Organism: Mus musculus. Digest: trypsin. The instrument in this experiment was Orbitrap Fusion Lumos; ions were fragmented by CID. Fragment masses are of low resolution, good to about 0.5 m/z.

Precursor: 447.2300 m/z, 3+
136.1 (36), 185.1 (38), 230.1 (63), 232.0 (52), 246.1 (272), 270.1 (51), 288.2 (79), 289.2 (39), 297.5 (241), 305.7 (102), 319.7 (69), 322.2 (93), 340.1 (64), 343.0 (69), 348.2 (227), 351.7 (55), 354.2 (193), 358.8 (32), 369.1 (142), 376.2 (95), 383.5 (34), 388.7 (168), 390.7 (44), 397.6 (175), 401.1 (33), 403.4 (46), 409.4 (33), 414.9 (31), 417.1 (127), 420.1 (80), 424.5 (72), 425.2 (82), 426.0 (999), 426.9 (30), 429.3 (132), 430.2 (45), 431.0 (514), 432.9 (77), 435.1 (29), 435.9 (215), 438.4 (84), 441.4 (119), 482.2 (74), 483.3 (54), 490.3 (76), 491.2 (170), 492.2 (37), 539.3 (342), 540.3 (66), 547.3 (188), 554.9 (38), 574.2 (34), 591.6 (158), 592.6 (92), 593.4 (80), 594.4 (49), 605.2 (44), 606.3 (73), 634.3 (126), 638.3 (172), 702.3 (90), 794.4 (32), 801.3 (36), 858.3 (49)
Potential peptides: {"[+229.1629]-M[+15.9949]NFYGLHGR": "very strong"}
Formula: C57[13C]4H91N16[15N]O15S
Error: -1.8 ppm
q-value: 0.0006
Neutral mass: 1338.668 Da
Matched peaks: 232.0 is y2; 369.1 is y3; 185.1 is y3++; 539.3 is y5; 270.1 is y5++; 702.3 is y6; 351.7 is y6++; 425.2 is y7++; 322.2 is y8+++; 491.2 is b2; 246.1 is b2++; 638.3 is b3; 801.3 is b4; 858.3 is b5; 554.9 is b7++; 441.4 is prec-H2O+++; 136.1 is immonium Y; 492.2 is b2 M+1; 540.3 is y5 M+1